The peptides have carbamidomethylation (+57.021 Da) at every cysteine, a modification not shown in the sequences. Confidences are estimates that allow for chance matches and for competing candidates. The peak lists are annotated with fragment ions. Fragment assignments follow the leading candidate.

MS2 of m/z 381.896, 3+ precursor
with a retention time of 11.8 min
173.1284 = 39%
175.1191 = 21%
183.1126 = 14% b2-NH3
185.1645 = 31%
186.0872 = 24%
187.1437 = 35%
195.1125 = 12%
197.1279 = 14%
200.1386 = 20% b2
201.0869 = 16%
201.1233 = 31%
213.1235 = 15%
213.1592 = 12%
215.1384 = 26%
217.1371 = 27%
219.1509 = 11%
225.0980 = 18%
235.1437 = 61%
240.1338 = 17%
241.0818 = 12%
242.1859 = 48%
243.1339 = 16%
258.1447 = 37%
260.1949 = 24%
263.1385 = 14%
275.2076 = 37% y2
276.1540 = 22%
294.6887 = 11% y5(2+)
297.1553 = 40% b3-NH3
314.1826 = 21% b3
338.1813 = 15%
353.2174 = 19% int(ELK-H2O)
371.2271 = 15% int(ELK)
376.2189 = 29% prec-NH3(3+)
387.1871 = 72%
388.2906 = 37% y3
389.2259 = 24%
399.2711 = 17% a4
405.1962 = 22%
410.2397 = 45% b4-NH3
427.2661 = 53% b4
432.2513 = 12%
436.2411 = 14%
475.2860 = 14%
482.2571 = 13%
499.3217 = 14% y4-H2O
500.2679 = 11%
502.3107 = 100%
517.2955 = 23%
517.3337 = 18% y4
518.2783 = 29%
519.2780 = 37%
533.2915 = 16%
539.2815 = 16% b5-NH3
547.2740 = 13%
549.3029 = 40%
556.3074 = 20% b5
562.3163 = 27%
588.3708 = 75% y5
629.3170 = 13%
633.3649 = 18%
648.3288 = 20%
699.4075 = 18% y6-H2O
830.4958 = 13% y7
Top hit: KANLEAELKK
Certainty: firm
Competing matches: none
Mods: none | Monoisotopic mass: 1142.6659 Da | Explained intensity: 32% | Backbone bonds with an ion: 7 of 9 | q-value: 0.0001 | Residues whose order the peaks leave open: K1-A2

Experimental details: The sample was obtained from Nicotiana benthamiana. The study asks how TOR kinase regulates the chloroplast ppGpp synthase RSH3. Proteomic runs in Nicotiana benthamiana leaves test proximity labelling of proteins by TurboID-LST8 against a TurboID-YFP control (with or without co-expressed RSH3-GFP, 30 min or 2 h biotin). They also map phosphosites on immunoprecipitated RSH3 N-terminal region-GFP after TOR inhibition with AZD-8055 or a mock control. Recorded for this sample: material: leaf; treatment: biotin labelling; extract: streptavidin enrichment of biotinylated proteins. The protein sample was treated with trypsin for digestion. Recorded with HCD fragmentation (instrument: Q Exactive).